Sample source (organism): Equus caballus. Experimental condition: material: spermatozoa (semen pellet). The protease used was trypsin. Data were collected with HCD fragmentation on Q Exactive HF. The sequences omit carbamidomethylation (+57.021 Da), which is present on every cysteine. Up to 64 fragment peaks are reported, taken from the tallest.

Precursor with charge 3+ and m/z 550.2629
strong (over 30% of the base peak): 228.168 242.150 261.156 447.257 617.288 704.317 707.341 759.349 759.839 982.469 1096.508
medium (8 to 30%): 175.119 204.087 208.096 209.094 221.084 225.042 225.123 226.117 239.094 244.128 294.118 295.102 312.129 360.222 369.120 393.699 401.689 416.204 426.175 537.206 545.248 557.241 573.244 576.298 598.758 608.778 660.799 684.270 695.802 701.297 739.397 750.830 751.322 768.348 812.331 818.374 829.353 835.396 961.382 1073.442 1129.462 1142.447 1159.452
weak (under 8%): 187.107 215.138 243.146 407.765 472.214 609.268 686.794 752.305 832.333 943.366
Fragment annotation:
759.839 → y13-NH3++
261.156 → y2+
704.317 → y12++
707.341 → y6+
447.257 → y4+
617.288 → y10++
242.150 → b2+
759.349 → y13-H2O++
1096.508 → y9+
982.469 → y8+
426.175 → internal-SSHN
225.123 → b2-NH3+
835.396 → y7+
695.802 → y12-NH3++
576.298 → y5+
244.128 → y2-NH3+
768.348 → y13++
818.374 → y7-NH3+
312.129 → internal-SSH
360.222 → y3+
608.778 → y10-NH3++
294.118 → internal-SSH-H2O
660.799 → y11++
243.146 → y2-H2O+
187.107 → internal-SV
Possible identities:
#1 IQSSHNFQMESVNK (0.99)
Modified residues: none; Calculated monoisotopic mass: 1647.7675 Da; Error: -0.4 ppm; Share of listed intensity explained: 59%; Backbone bonds with an ion: 12 of 13; Taxon: Equus caballus; Order taken from the database: N13-K14